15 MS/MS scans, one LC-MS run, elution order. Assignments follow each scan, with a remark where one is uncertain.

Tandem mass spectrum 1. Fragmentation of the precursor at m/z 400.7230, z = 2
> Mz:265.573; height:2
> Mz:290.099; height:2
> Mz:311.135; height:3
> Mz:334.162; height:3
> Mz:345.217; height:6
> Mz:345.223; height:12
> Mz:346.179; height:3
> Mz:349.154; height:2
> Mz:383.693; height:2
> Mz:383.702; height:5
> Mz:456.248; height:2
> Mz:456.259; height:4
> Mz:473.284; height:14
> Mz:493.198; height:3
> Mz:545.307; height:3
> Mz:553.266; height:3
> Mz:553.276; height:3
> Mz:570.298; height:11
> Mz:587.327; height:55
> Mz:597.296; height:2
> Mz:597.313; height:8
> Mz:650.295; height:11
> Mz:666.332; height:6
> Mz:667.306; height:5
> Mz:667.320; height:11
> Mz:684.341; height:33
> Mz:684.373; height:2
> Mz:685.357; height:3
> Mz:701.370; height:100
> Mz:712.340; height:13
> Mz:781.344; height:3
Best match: VNNQGLR - 90%
Ion assignments: 345.223 is y3 +GLR; 473.284 is y4 +Q; 587.327 is y5 +N; 701.370 is y6 +N; 456.259 is y4-17; 570.298 is y5-17; 684.341 is y6-17; 311.135 is b3-17

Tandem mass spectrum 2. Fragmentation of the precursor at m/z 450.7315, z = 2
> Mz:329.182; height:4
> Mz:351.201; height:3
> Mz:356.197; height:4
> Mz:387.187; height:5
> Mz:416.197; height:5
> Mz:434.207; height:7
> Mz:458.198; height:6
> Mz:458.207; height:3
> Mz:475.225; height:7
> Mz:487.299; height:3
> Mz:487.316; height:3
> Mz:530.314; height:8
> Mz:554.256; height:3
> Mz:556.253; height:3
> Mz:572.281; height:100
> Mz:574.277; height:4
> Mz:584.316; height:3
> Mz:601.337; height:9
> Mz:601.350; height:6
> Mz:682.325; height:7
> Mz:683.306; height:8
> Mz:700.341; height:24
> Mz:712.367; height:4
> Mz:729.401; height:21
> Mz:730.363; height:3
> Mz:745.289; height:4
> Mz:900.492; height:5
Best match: SIQPQGDR - 75%; something unlisted - 25%
Ion assignments: 475.225 is y4; 572.281 is y5 +P; 700.341 is y6 +Q; 329.182 is b3 +SIQ; 458.198 is y4-17; 682.325 is y6-18; 683.306 is y6-17

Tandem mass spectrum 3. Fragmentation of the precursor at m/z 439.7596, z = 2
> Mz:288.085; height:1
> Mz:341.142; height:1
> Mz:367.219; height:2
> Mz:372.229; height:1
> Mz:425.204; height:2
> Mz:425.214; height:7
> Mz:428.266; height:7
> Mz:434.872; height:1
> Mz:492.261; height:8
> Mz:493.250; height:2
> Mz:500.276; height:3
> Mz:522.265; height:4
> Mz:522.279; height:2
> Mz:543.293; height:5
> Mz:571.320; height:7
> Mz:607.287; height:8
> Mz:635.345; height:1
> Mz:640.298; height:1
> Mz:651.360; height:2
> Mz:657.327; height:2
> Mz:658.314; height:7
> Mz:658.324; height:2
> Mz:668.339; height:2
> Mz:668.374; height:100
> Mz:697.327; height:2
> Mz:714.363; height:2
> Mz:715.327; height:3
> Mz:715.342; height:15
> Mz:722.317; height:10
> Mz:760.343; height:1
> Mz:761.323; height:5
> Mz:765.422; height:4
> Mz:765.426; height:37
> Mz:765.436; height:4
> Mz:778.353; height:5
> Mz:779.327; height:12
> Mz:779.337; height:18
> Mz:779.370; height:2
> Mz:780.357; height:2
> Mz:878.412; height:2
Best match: LPPAQQPK - 95%
Ion assignments: 372.229 is y3 +QPK; 500.276 is y4 +Q; 571.320 is y5 +A; 668.374 is y6 +P; 765.426 is y7 +P; 635.345 is b6; 425.214 is internal-PAQQ; 522.265 is internal-PPAQQ

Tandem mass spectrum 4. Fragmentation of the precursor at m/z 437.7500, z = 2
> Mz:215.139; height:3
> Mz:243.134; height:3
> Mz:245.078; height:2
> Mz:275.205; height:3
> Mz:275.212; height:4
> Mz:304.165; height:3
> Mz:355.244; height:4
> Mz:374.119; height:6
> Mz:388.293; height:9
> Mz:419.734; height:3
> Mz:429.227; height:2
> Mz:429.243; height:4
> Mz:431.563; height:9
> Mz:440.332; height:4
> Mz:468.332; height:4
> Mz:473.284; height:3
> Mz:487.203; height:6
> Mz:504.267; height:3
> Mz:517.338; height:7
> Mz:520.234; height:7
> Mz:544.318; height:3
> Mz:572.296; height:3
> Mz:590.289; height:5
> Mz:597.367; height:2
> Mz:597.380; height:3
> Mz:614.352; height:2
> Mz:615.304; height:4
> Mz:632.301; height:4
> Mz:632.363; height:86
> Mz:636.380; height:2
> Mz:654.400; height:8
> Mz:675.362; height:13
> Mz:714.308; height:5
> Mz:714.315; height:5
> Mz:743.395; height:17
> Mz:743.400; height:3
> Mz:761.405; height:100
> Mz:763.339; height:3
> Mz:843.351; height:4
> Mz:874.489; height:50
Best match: LEDELKK - 90%
Ion assignments: 275.205 is y2 +KK; 388.293 is y3 +L; 517.338 is y4 +E; 632.363 is y5 +D; 761.405 is y6 +E; 243.134 is b2 +LE; 487.203 is b4 +DE; 614.352 is y5-18; 743.395 is y6-18; 215.139 is a2; 874.489 is prec; 245.078 is internal-ED; 374.119 is internal-EDE

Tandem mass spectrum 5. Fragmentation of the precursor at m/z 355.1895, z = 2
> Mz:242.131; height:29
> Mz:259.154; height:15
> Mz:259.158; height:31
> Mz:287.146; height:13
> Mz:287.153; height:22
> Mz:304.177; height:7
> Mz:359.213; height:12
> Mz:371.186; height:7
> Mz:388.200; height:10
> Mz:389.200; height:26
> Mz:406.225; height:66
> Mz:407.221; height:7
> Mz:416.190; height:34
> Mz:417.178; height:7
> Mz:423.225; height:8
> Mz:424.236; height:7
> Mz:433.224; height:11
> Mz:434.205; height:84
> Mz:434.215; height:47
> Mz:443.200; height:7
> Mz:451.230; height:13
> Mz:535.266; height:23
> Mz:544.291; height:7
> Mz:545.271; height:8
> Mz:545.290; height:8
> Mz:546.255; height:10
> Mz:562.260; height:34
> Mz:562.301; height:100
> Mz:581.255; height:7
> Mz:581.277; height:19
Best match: no confident match

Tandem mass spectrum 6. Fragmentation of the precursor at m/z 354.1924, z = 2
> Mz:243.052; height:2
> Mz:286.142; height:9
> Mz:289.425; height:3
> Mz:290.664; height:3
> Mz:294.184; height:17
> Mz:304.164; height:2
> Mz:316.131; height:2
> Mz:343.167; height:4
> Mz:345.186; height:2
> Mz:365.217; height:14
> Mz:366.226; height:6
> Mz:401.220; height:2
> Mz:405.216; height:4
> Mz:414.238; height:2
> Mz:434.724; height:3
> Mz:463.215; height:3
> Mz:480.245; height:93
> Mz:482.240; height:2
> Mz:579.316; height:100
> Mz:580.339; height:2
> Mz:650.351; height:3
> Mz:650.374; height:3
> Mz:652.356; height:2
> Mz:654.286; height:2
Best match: GAVDAFK - 95%
Ion assignments: 294.184 is y2 +FK; 365.217 is y3 +A; 480.245 is y4 +D; 579.316 is y5 +V; 650.351 is y6 +A; 343.167 is b4; 463.215 is y4-17; 345.186 is prec-18^2; 286.142 is internal-AVD

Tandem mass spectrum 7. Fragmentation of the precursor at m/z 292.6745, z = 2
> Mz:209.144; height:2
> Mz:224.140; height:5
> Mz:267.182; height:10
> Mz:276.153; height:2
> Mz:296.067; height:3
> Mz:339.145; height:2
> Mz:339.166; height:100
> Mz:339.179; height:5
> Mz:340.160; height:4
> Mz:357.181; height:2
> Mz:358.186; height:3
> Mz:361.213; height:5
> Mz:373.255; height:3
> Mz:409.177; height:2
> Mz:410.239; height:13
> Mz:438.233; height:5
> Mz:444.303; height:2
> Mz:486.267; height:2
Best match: unknown

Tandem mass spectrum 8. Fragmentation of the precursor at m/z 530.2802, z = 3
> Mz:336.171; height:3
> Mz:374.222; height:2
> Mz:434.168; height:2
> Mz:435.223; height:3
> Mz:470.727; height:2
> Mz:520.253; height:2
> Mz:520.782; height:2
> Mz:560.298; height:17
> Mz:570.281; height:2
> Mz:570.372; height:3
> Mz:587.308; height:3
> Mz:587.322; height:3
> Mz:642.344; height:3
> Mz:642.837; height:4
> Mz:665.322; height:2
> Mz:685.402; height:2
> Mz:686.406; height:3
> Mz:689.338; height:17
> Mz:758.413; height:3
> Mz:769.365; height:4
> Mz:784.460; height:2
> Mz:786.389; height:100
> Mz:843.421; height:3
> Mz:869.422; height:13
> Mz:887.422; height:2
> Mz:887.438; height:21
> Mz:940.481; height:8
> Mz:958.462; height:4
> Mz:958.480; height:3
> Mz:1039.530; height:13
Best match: no confident match
Some peaks fit a peptide that may have been co-isolated: VATPEWQAR (2+, m/z 529.28): 560.298 is y4; 689.338 is y5; 786.389 is y6; 887.438 is y7; 958.480 is y8

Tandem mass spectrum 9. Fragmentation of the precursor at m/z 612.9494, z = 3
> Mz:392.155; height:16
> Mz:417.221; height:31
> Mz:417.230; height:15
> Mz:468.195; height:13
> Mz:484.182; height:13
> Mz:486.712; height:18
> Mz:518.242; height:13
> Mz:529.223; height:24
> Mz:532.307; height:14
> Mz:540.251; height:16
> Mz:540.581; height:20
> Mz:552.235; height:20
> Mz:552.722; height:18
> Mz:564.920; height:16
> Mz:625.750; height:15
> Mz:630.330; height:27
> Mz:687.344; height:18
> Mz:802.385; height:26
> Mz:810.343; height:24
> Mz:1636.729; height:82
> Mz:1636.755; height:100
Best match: AEWDKFSGNDGNVNQR - 90%
Ion assignments: 417.221 is y3 +NQR; 630.330 is y5 +NV; 687.344 is y6 +G; 802.385 is y7 +D; 1636.755 is y14; 484.182 is b4-18

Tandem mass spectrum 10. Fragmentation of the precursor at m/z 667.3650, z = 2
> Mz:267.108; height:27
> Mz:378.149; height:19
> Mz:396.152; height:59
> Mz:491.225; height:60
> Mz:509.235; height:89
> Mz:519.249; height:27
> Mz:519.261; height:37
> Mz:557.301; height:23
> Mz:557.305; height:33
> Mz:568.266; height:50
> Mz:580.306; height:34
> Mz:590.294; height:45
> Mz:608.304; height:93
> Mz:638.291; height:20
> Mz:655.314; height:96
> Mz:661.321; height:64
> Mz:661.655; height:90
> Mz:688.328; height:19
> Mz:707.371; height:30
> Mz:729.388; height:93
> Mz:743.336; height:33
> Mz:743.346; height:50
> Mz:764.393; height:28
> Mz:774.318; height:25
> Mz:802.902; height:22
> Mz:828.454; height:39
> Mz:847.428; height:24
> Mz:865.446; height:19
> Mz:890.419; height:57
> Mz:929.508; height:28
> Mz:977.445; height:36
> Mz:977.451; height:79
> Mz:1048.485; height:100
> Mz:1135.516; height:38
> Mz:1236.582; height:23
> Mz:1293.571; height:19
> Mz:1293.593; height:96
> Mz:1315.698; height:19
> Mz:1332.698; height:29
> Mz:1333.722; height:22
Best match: LGYATVTAPIDGR - 85%; something unlisted - 15%
Ion assignments: 557.305 is y5; 729.388 is y7 +TA; 828.454 is y8 +V; 929.508 is y9 +T
Probably co-isolated: EHELVVGTSASFSHWEGK (3+, m/z 667.32): 267.108 is b2; 396.152 is b3; 509.235 is b4; 608.304 is b5; 707.371 is b6; 743.346 is y6; 764.393 is b7; 865.446 is b8; 890.419 is y7; 977.445 is y8; 1048.485 is y9; 1135.516 is y10; 1293.593 is y12

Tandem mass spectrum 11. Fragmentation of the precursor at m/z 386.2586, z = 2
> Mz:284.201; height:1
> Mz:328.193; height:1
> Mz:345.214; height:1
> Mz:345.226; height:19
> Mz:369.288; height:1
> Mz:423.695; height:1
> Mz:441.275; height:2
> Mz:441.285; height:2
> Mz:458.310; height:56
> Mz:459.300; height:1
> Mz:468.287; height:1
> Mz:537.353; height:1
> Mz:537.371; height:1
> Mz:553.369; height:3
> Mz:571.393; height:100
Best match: SLLLGIR - 80%; something unlisted - 20%
Ion assignments: 345.226 is y3 +GIR; 458.310 is y4 +L; 571.393 is y5 +L; 328.193 is y3-17; 441.285 is y4-17

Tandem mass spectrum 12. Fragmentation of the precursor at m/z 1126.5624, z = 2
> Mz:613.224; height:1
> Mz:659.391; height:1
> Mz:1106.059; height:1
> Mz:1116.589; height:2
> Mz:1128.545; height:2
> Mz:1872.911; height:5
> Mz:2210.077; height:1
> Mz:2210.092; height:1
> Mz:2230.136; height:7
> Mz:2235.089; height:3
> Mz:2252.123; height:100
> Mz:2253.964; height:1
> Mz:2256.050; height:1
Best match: none found

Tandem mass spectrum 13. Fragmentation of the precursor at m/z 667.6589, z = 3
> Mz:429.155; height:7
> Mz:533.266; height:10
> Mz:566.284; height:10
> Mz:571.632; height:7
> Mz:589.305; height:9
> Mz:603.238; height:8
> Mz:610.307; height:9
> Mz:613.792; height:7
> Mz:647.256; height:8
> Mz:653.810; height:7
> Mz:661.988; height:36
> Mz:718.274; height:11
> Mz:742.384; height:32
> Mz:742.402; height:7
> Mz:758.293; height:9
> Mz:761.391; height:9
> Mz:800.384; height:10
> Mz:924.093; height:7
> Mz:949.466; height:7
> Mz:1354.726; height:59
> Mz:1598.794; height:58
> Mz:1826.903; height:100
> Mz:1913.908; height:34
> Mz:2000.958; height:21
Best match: SSDLDEFILRYEADTAR - 90%
Ion assignments: 533.266 is y5; 1354.726 is y11; 742.384 is y12^2 +E; 1598.794 is y13 +D; 1826.903 is y15 +DL; 647.256 is b6; 661.988 is prec-17^3; 2000.958 is prec

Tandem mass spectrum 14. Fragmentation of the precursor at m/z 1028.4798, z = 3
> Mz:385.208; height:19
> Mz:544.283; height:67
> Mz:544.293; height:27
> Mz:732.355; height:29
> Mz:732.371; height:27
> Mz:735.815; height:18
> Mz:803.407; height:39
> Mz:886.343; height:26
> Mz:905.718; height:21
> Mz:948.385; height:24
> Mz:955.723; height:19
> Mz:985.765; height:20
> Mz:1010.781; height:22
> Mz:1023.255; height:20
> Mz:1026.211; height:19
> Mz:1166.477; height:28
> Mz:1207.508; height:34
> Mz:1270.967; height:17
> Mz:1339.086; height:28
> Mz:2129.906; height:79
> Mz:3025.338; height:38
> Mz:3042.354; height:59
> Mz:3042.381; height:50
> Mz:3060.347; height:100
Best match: no confident match

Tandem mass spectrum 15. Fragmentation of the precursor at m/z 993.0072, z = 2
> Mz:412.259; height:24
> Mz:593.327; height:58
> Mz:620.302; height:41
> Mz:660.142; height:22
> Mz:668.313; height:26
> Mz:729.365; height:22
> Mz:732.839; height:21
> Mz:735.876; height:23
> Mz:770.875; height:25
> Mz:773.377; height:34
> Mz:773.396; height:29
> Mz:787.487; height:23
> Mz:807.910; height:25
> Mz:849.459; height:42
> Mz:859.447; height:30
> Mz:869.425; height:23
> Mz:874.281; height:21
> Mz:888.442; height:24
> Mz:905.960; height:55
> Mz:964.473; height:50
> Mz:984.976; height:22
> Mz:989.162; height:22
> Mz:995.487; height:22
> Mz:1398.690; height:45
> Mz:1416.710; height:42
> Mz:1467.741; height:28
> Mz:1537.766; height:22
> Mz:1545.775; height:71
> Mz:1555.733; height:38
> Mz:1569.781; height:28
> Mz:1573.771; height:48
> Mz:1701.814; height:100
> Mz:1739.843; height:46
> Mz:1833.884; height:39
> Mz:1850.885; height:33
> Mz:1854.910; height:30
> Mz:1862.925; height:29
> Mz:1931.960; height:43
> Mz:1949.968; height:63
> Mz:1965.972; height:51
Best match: no peptide assigned

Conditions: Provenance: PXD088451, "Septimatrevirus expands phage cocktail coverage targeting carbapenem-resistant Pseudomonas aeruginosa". Protease for the digest: trypsin. The data come from timsTOF HT.